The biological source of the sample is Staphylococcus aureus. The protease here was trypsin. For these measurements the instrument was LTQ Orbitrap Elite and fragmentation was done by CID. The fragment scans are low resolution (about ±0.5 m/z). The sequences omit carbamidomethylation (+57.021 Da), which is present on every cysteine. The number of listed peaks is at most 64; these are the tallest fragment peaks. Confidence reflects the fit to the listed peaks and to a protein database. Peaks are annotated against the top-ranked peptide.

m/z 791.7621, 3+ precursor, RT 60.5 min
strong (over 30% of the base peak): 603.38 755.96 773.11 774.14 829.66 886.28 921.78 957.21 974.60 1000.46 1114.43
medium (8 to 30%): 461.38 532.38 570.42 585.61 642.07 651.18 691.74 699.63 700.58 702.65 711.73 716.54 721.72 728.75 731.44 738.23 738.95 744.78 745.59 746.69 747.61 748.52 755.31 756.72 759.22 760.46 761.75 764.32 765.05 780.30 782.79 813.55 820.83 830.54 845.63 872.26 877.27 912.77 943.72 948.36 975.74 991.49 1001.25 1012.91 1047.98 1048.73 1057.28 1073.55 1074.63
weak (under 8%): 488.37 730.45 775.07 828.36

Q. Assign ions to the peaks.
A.
461.38  y4
532.38  y5
716.54  y7
845.63  y8
974.60  y9
943.72  y17++
488.37  b4
731.44  b6
651.18  b11++
700.58  b12++
765.05  b13++
829.66  b14++
921.78  b16++
957.21  b17++
1114.43  b20++
755.96  b13-H2O++
603.38  y6 or b5
886.28  y16++ or b15++
1000.46  y18++ or b18++
975.74  y9 isotope

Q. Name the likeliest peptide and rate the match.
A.
- M[+15.9949]NIIDQVKQTLVEEIAASINK (confident, 99%)